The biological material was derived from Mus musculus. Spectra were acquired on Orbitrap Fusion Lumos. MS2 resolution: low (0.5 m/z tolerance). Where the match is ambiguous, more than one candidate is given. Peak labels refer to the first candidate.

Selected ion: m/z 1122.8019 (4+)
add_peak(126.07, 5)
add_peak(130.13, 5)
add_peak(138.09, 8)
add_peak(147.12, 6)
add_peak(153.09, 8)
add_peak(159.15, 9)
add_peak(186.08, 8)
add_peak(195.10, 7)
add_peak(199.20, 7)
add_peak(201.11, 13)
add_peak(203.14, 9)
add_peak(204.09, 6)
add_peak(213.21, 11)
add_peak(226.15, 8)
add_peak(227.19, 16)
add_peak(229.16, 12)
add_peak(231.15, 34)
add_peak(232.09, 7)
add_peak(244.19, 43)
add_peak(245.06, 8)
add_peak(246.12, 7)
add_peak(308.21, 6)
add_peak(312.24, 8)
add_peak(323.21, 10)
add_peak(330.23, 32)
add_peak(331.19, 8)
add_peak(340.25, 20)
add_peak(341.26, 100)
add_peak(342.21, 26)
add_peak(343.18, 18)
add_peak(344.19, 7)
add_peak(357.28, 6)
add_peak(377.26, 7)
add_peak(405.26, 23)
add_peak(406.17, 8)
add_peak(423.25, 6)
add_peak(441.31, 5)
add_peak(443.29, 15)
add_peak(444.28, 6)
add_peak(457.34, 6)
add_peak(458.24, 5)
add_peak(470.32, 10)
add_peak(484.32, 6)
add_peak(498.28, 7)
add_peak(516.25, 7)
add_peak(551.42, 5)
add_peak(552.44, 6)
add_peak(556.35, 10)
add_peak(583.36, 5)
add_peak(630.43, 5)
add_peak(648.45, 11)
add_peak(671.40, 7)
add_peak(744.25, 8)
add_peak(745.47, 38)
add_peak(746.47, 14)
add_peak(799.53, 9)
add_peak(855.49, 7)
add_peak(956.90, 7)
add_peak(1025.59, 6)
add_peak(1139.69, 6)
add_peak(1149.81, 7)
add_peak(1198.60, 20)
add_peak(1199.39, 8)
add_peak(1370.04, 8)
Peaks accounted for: -
Best candidate: not identified